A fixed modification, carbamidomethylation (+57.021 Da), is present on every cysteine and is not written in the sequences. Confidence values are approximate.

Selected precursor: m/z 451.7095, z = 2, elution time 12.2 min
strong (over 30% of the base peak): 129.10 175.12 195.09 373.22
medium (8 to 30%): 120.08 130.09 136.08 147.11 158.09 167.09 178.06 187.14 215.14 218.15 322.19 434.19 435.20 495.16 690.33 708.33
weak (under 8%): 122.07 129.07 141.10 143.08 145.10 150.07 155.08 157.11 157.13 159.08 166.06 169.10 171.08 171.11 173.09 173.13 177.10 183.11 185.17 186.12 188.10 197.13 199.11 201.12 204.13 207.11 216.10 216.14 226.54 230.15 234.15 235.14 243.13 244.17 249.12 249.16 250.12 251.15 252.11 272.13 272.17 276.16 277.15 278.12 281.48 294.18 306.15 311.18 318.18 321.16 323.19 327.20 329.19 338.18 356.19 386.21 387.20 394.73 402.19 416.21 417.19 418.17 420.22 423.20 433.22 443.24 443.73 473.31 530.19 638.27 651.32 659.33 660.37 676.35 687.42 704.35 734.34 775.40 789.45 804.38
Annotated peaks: imm Y at 136.08, y1-H2O at 157.11, y1-NH3 at 158.09, a2 at 167.09, y1 at 175.12, b2 at 195.09, b3 at 252.11, y2 at 276.16, y3-NH3 at 356.19, y3 at 373.22, y7^2+ at 423.20, y5 at 651.32, y6-H2O at 690.33, y6 at 708.33
ID: GHGYDPTR 0.98
Modified residues: none; Share of listed intensity explained: 38%; Bond coverage: 6 of 7; Measured neutral mass: 901.404 Da

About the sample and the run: Biological source: Fomitopsis pinicola. Proteins run briefly into SDS-PAGE, excised as a single band, trypsin digested; peptides analysed by LC-MS/MS on an Orbitrap (Q-Exactive HF / Exploris 480). The peptides come from proteins digested with trypsin. Instrument: Orbitrap Exploris 480.